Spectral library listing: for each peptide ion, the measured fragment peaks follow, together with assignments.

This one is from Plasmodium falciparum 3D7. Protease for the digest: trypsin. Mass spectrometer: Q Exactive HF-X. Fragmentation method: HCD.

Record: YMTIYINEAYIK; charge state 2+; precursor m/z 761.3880
129.103=64 (y1-H2O)
131.071=62
136.076=97 (Y immonium)
147.113=38 (y1)
187.072=53
187.144=47 (int TI-CO)
215.139=26 (int TI)
219.113=100
249.162=15
258.109=58
267.117=93 (a2)
295.112=54 (b2)
300.299=12
315.131=15 (int NEA)
329.183=23
357.178=19 (int INE)
378.150=48 (b3-H2O)
396.159=41 (b3)
423.262=19 (y3)
458.229=10
463.240=12
478.195=13 (int NEAY)
491.234=8 (b4-H2O)
494.298=19 (y4)
533.259=8
537.299=7
574.253=6
591.278=17
605.315=8
623.344=6 (y5)
628.272=6
635.316=7
737.396=24
738.385=8
754.349=12
782.392=8
850.475=29 (y7)
851.466=13
894.482=6
963.440=5
968.452=9
1013.533=73 (y8)
1065.500=56
1079.571=6
1080.576=7
1126.610=18 (y9)
1166.557=30
1227.667=37 (y10)
1228.655=14
Est. probability: 0.99

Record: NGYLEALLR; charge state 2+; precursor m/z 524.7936
75.045=13
84.082=23
86.097=89 (L/I immonium)
87.045=15
88.040=14
89.060=15
120.081=33
129.103=32
131.071=35
136.076=100 (Y immonium)
172.072=48 (b2)
175.120=25 (y1)
201.123=8
214.471=40
221.128=8
223.118=9
276.098=8
290.113=12
302.799=5
317.127=6 (b3-H2O)
335.135=50 (b3)
393.186=6
408.621=5
472.327=34 (y4)
522.632=5
583.358=9 (y5-H2O)
601.369=66 (y5)
714.451=78 (y6)
877.517=12 (y7)
934.540=8 (y8)
944.518=14
Est. probability: 0.99

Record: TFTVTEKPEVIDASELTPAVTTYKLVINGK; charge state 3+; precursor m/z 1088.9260
249.124=13 (b2)
256.094=3
268.166=6 (int PAV)
270.109=2
270.145=3 (int TPA)
318.178=11 (y3)
326.172=5 (int PEV)
332.161=10 (b3-H2O)
350.172=10 (b3)
359.194=4 (int TEK)
385.136=3
413.203=2
431.225=9 (b4-H2O)
431.265=4 (y4)
439.258=2 (int PEVI)
449.240=5 (b4)
514.266=3
530.330=5 (y5)
532.275=5 (b5-H2O)
550.288=4 (b5)
554.286=3 (int PEVID)
568.840=2 (y10 2+)
643.309=6
643.417=6 (y6)
661.320=7 (b6-H2O)
679.331=5 (b6)
680.853=10 (b12 2+)
702.418=42 (y13 2+)
750.883=8 (b14-H2O 2+)
752.941=9 (y14 2+)
753.437=10 (y14 2+ isotope)
807.421=7 (b7)
815.405=7 (b15-H2O 2+)
874.507=7
931.477=9 (b17 2+)
934.575=6 (y8)
973.573=12
1035.624=9 (y9)
1086.659=10
1132.591=13 (b10)
1136.669=24 (y10)
1183.624=7
1229.686=8 (y23 2+)
1235.738=8 (y11)
1245.677=13 (b11)
1306.780=6 (y12)
1360.705=9 (b12)
1386.804=10 (y13-NH3)
1403.830=100 (y13)
1431.739=7 (b13)
1500.749=3 (b14-H2O)
1504.880=23 (y14)
1518.772=4 (b14)
1617.965=6 (y15)
1647.815=10 (b15)
1747.015=2 (y16)
1760.905=7 (b16)
1762.883=3
1834.033=3 (y17)
1843.954=5
1861.962=12 (b17)
1862.942=12
1906.077=1
2021.088=2
Est. probability: 0.99

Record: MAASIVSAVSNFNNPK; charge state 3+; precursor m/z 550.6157
120.081=79 (F immonium)
129.103=56 (y1-H2O)
130.066=41
136.076=73
147.113=44 (y1)
185.166=80 (int IV-CO)
201.125=33 (int SI)
202.083=20 (int SN)
203.086=21 (b2)
213.161=42 (int IV)
244.166=39 (y2)
249.161=24
319.197=13
321.668=14
339.167=18
343.144=35 (b4-H2O)
358.211=16 (y3)
385.198=13
434.226=9
446.248=14
456.229=12 (b5-H2O)
472.250=21 (y4)
474.237=10 (b5)
483.200=18
596.288=11
619.319=26 (y5)
642.325=16 (b7-H2O)
643.351=7
688.404=23
704.380=8
710.833=8
733.369=35 (y6)
789.454=39
790.441=9
813.362=20
814.359=20
820.398=100 (y7)
888.518=44
919.467=15 (y8)
990.491=9 (y9)
1000.425=8
1077.532=10 (y10)
1322.133=8
Est. probability: 0.99

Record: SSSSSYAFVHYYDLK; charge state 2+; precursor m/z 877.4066
129.103=84 (y1-H2O)
130.087=44 (y1-NH3)
136.076=57 (Y immonium)
147.113=78 (y1)
159.092=42
175.072=47 (b2)
223.117=17
226.083=25
244.094=66 (b3-H2O)
248.162=20
254.151=21
260.198=100 (y2)
302.100=12
313.117=21
319.200=21
331.128=24 (b4-H2O)
375.224=22 (y3)
382.137=15
400.147=19
418.158=16 (b5-H2O)
434.226=23
442.162=15 (int YYD)
445.229=8
447.234=12
538.293=34 (y4)
549.259=27
563.208=8
579.218=22 (int HYYD)
597.344=9
616.292=13
618.303=16
634.243=10
678.293=12
692.304=15
701.355=53 (y5)
712.318=35
760.401=12
781.358=13
813.364=42
838.412=86 (y6)
919.423=11
937.483=42 (y7)
945.474=8
997.441=9
999.445=34
1053.446=16
1060.481=14
1069.490=13
1084.551=55 (y8)
1113.492=11
1155.590=67 (y9)
1185.509=19
1216.527=13 (b11)
1231.574=7
1300.541=36
1318.651=37 (y10)
1320.599=11
1405.669=29 (y11)
1492.716=10 (y12)
1494.636=26 (b13)
1579.728=13 (y13)
1607.689=9 (b14)
1736.788=11
Est. probability: 0.99

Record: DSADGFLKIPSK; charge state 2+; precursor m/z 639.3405
93.055=5
120.081=44 (F immonium)
129.103=82 (y1-H2O)
131.071=93
136.076=62
147.113=41 (y1)
149.081=69
203.067=33 (b2)
205.109=29
214.690=22
223.118=32
234.145=18 (y2)
256.093=27 (b3-H2O)
313.188=9 (y3-H2O)
315.166=10
320.125=11 (int DGF)
331.198=100 (y3)
353.182=10
409.210=6
434.222=8
444.281=20 (y4)
445.223=9
499.217=6
502.793=10 (y9 2+)
519.269=8
549.251=9
559.362=11
572.377=13 (y5)
593.219=9 (b6)
615.346=7
674.392=15
685.466=15 (y6)
705.340=6
706.309=8 (b7)
712.317=11
719.378=4
745.418=6
813.357=9
832.529=4 (y7)
834.415=4 (b8)
889.563=16 (y8)
890.553=4
929.471=8 (b9-H2O)
947.493=22 (b9)
948.479=10
949.460=3
960.448=5
1004.576=13 (y9)
1073.519=4
1075.600=5 (y10)
1173.776=3
1186.601=4
Est. probability: 0.99